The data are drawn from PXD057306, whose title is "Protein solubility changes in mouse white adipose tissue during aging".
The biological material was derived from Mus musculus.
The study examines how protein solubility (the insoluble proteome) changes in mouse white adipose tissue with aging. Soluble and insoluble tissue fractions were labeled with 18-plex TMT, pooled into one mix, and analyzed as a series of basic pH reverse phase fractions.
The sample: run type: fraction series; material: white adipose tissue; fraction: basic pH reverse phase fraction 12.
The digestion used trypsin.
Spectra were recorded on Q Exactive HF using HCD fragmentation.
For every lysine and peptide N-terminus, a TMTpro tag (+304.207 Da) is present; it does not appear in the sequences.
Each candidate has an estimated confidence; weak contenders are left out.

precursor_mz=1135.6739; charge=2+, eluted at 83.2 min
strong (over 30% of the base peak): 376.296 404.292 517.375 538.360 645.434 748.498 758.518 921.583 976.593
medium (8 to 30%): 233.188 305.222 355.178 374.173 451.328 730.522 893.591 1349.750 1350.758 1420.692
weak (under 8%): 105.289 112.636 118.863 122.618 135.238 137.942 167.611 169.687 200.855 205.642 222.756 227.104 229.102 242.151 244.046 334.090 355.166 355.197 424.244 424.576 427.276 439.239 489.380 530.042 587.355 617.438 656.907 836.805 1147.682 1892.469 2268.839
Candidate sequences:
1. VIQLYPEFPMPISK	90%
PTMs: only the fixed ones | Chemical formula: C96[13C]14H174N18[15N]4O26S | Calculated mass: 2269.3041 Da | Cleavages seen: 10 of 13 | Order not fixed by the main ion series: P6-E7, P9-M10, P11-I12
Interpreted peaks: 451.328 y1; 538.360 y2; 748.498 y4; 976.593 y6; 1349.750 y9; 404.292 b1; 517.375 b2; 645.434 b3; 758.518 b4; 921.583 b5; 1147.682 b7; 376.296 a1; 489.380 a2; 617.438 a3; 730.522 a4; 893.591 a5; 227.104 PE internal; 229.102 PM internal; 242.151 IQ internal; 374.173 PEF internal; 1350.758 y9 isotope